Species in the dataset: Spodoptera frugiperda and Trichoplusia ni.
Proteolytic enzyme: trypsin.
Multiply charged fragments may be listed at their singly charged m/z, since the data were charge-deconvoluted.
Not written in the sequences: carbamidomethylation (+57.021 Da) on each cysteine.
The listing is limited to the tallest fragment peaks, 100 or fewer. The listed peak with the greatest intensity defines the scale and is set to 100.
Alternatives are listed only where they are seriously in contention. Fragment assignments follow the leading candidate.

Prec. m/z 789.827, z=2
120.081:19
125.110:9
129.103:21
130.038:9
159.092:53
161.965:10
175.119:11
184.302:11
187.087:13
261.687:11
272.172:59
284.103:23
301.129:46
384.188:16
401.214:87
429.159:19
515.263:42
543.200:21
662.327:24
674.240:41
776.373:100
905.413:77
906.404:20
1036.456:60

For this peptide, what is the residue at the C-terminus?
Arginine, symbol R.

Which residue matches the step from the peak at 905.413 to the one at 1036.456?
Between the peaks lies a gap of 131.043, matching methionine (M), for which the residue mass is 131.040.

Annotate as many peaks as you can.
120.081 imm. F
159.092 imm. W
175.119 y1
301.129 internal WN
384.188 y3-NH3
401.214 y3
429.159 b3
515.263 y4
543.200 b4
662.327 y5
674.240 b5
776.373 y6
905.413 y7
1036.456 y8

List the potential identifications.
(pyro)-QMWNMENFNPER, 0.99

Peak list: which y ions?
y1, y3, y4, y5, y6, y7 and y8.